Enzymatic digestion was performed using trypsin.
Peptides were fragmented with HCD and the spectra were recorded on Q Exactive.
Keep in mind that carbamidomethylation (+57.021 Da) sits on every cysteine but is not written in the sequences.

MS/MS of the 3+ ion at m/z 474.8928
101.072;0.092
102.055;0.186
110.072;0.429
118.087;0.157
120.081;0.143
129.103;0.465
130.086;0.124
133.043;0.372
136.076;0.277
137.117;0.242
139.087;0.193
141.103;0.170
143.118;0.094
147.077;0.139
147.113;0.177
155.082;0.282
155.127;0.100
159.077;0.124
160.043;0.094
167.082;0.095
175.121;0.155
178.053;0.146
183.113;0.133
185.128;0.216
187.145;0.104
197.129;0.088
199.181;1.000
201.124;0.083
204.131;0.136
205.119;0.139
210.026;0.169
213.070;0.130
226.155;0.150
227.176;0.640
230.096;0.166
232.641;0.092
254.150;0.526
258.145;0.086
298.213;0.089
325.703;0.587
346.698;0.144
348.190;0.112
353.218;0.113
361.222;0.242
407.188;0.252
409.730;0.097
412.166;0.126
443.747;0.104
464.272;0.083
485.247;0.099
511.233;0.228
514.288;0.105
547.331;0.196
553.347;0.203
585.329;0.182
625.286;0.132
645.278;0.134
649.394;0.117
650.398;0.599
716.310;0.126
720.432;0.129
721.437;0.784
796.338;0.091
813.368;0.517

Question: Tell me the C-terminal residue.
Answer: Lysine (K)

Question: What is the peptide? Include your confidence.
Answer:
1. CPPGVVPACHNSK (0.99)

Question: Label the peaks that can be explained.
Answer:
- immonium H, 110.072
- y1-H2O, 129.103
- y1-NH3, 130.086
- a1, 133.043
- y1, 147.113
- a2, 230.096
- int(PGV), 254.150
- y3, 348.190
- int(PGVV), 353.218
- y7^2, 407.188
- b4, 412.166
- y4, 485.247
- b5, 511.233
- y5, 645.278
- y6, 716.310
- y7-NH3, 796.338
- y7, 813.368

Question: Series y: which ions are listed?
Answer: y1, y3, y4, y5, y6 and y7.